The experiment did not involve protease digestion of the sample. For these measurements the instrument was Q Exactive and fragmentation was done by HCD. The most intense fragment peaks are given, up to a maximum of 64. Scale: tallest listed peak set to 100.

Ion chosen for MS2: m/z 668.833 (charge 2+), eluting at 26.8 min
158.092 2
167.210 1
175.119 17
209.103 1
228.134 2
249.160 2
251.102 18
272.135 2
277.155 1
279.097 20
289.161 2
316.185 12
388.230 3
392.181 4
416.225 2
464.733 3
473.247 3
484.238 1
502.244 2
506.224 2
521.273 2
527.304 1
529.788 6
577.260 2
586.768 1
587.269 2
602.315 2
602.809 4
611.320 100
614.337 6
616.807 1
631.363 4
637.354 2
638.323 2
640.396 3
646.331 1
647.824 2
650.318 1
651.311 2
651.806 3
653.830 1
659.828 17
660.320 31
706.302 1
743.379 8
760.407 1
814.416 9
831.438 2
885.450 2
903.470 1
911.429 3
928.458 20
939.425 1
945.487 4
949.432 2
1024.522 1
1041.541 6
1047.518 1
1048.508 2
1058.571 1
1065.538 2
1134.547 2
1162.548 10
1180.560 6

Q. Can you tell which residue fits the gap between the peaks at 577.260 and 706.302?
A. The peaks are 129.042 apart, matching glutamate (E) with residue mass 129.043.

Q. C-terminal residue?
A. Arginine, symbol R.

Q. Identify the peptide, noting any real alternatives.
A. {"DYLNAESRVNR": "almost certain"}

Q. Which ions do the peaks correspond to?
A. y1 +R 175.119, y2 +N 289.161, y3 +V 388.230, y5 +SR 631.363, y5^2 316.185, y6 +E 760.407, y7 +A 831.438, y7^2 416.225, y8 +N 945.487, y8^2 473.247, y9 +L 1058.571, y9^2 529.788, y10^2 +Y 611.320, b2 +DY 279.097, b3 +L 392.181, b4 +N 506.224, b5 +A 577.260, b6 +E 706.302, b8 +SR 949.432, b9 +V 1048.508, b10 +N 1162.548, y1-NH3 158.092, y2-NH3 272.135, y4-NH3 527.304, y5-NH3 614.337, y6-NH3 743.379, y7-NH3 814.416, y8-NH3 928.458, y8-NH3^2 464.733, y9-NH3 1041.541, y9-NH3^2 521.273, y10-H2O^2 602.315, y10-NH3^2 602.809, a2 251.102, a10 1134.547, parent-H2O^2 659.828, parent-NH3^2 660.320, LN internal 228.134, YL-CO internal 249.160, YL internal 277.155

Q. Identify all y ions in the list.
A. y1, y2, y3, y5, y6, y7, y8, y9 and y10.

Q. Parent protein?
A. Septin-7 (SEPTIN7, Q16181), residues 140 to 150.

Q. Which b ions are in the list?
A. b2, b3, b4, b5, b6, b8, b9 and b10.

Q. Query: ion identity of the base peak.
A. You are looking at y10^2 at m/z 611.320, which corresponds to the last 10 residues (YLNAESRVNR), charge 2+.